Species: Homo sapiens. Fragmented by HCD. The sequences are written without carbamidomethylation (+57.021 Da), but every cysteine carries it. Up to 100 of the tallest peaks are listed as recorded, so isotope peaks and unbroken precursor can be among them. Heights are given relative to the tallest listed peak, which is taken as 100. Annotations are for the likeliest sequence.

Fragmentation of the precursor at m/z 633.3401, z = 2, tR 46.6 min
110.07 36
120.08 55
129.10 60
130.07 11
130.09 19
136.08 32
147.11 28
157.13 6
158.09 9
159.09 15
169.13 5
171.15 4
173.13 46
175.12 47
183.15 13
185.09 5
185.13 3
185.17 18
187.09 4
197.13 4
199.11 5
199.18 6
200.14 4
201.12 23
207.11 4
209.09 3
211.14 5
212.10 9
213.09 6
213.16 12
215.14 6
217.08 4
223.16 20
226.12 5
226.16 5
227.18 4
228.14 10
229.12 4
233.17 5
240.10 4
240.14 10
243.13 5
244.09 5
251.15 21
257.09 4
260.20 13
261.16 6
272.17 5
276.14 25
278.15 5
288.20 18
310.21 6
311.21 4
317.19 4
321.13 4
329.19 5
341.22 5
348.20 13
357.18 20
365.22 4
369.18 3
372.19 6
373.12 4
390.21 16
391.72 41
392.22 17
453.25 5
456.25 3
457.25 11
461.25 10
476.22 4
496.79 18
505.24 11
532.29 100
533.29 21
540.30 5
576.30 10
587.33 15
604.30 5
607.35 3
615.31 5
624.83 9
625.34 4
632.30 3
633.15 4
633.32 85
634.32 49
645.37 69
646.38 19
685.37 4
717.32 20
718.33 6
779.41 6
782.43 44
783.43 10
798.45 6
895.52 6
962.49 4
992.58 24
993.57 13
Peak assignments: imm. H 110.07, y1-NH3 158.09, imm. W 159.09, y1 175.12, int PLH 348.20, y4 390.21, y8++ 391.72, y8++ isotope 392.22, y5 461.25, y10++ 496.79, y6 532.29, y6 isotope 533.29, y11++ 540.30, parent-NH3++ 624.83, y7 645.37, y7 isotope 646.38, y8 782.43, y8 isotope 783.43, y9 895.52
Candidate sequences:
1. WSPLHIAASAGR (confidence 0.99)
Chemical formula: C57H88N18O15
Share of listed intensity explained: 35%
Bonds covered: 9 of 11
Source protein: 26S proteasome non-ATPase regulatory subunit 10 (PSMD10, O75832)
Protein positions: 74-85
Taxon: Homo sapiens
Measured neutral mass: 1264.666 Da